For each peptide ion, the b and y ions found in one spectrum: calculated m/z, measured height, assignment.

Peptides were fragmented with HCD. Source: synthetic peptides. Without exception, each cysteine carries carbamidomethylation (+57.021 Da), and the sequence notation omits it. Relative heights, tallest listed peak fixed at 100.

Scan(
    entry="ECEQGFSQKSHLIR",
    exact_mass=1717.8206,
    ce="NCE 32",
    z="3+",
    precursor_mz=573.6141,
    mz_values=[175.119, 269.677, 288.203, 290.081, 377.240, 401.287, 484.785, 538.346, 558.320, 586.830, 625.378, 650.860, 715.381, 753.473, 795.396, 881.532, 968.564, 1115.632, 1172.653],
    intensity_values=[20, 2, 10, 16, 8, 13, 39, 21, 18, 100, 41, 22, 45, 26, 10, 6, 17, 3, 3],
    annotation=["y1", "y4++", "y2", "b2", "y6++", "y3", "y8++", "y4", "y9++", "y10++", "y5", "y11++", "y12++", "y6", "y13++", "y7", "y8", "y9", "y10"]
)

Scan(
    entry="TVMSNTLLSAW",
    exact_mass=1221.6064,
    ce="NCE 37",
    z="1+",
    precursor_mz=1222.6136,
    mz_values=[201.123, 205.097, 276.134, 332.164, 363.166, 419.196, 533.239, 634.286, 747.371],
    intensity_values=[100, 25, 13, 26, 4, 16, 14, 18, 4],
    annotation=["b2", "y1", "y2", "b3", "y3", "b4", "b5", "b6", "b7"]
)

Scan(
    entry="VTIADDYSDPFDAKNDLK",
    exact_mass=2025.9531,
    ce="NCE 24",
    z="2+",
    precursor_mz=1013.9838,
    mz_values=[147.113, 201.123, 260.197, 314.207, 385.245, 489.267, 500.271, 615.298, 617.362, 688.399, 778.362, 821.865, 857.384, 865.394, 913.926, 980.421, 1047.547, 1162.574, 1249.606, 1412.669, 1527.696, 1642.723, 1713.760, 1767.771],
    intensity_values=[11, 7, 40, 14, 20, 11, 6, 14, 10, 26, 9, 10, 22, 12, 22, 49, 100, 12, 29, 21, 15, 13, 12, 12],
    annotation=["y1", "b2", "y2", "b3", "b4", "y4", "b5", "b6", "y5", "y6", "b7", "y14++", "y15++", "b8", "y16++", "b9", "y9", "y10", "y11", "y12", "y13", "y14", "y15", "b16"]
)

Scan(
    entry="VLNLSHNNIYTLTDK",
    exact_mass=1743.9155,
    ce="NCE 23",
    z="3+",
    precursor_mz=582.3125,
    mz_values=[213.160, 327.203, 363.187, 370.695, 446.735, 476.271, 503.277, 577.319, 609.809, 653.325, 709.867, 740.383, 766.889, 823.431, 853.467, 892.464, 1005.548, 1081.552],
    intensity_values=[16, 4, 2, 2, 6, 2, 9, 9, 3, 14, 11, 23, 100, 23, 1, 6, 3, 1],
    annotation=["b2", "b3", "y3", "y6++", "b8++", "y4", "b9++", "y5", "y10++", "y11++", "y12++", "y6", "y13++", "y14++", "y7", "b8", "b9", "y9"]
)

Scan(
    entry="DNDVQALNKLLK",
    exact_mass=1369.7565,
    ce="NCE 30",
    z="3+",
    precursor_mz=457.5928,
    mz_values=[147.113, 230.077, 260.197, 308.213, 345.104, 364.755, 373.281, 400.274, 464.303, 501.376, 513.837, 571.351, 615.419, 728.503, 799.540, 927.599],
    intensity_values=[100, 72, 47, 7, 30, 19, 26, 70, 81, 21, 42, 72, 53, 44, 86, 33],
    annotation=["y1", "b2", "y2", "y5++", "b3", "y6++", "y3", "y7++", "y8++", "y4", "y9++", "y10++", "y5", "y6", "y7", "y8"]
)

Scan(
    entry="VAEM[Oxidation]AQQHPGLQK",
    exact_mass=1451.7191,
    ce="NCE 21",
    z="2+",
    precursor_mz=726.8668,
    mz_values=[147.113, 171.113, 275.171, 300.155, 447.191, 518.228, 542.330, 577.293, 641.814, 646.286, 653.814, 677.333, 679.389, 774.345, 807.447, 911.404, 935.506, 1006.543, 1178.562, 1282.621, 1306.621],
    intensity_values=[10, 5, 10, 6, 10, 8, 100, 25, 62, 9, 27, 24, 24, 15, 16, 76, 15, 19, 14, 5, 11],
    annotation=["y1", "b2", "y2", "b3", "b4", "b5", "y5", "y10++", "y11++", "b6", "b12++", "y12++", "y6", "b7", "y7", "b8", "y8", "y9", "b11", "y11", "b12"]
)

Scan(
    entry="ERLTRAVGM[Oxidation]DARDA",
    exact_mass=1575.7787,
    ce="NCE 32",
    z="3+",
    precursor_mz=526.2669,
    mz_values=[328.696, 361.183, 432.220, 547.247, 573.290, 646.325, 751.304],
    intensity_values=[8, 8, 100, 15, 100, 31, 15],
    annotation=["b5++", "y3", "y4", "y5", "b10++", "y12++", "y7"]
)

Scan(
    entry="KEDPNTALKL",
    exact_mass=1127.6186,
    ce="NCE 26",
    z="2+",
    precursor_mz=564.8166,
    mz_values=[132.102, 258.145, 260.197, 343.161, 373.172, 373.281, 378.680, 435.222, 444.318, 499.269, 584.267, 685.315, 756.352, 756.461, 869.436, 871.488, 997.531, 1000.531],
    intensity_values=[5, 6, 56, 3, 62, 11, 6, 3, 5, 8, 3, 6, 19, 48, 100, 23, 6, 27],
    annotation=["y1", "b2", "y2", "b6++", "b3", "y3", "b7++", "b8++", "y4", "b9++", "b5", "b6", "b7", "y7", "b8", "y8", "b9", "y9"]
)